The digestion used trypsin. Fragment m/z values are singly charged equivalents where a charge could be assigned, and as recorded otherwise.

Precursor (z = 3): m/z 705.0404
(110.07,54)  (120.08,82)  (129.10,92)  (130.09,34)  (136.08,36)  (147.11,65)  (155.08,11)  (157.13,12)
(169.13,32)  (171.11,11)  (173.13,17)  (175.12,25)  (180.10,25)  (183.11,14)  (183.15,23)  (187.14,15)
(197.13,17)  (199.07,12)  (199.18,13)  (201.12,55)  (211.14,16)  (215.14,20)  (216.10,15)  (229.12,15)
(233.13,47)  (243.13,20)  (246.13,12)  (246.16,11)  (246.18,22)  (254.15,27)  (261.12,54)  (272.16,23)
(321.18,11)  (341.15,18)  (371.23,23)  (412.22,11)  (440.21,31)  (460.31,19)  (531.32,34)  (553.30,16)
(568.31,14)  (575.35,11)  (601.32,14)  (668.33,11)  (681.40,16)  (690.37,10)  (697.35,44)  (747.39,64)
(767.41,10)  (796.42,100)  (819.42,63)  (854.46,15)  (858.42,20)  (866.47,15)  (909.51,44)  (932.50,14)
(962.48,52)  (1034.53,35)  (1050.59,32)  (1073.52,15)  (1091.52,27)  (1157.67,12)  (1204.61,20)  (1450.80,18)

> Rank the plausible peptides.
DLKPENVLLESQGDDTLVK - very strong, 99%

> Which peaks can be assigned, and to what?
- y1, 147.11
- y2, 246.18
- y4, 460.31
- y6, 690.37
- y7, 747.39
- y9, 962.48
- y10, 1091.52
- y11, 1204.61
- b2, 229.12
- b6, 697.35
- b7, 796.42
- b8, 909.51
- y1-18, 129.10
- y1-17, 130.09
- y8-17, 858.42
- a2, 201.12
- int. PEN, 341.15
- int. PENV, 440.21
- int. PENVL, 553.30

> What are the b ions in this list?
b2, b6, b7 and b8.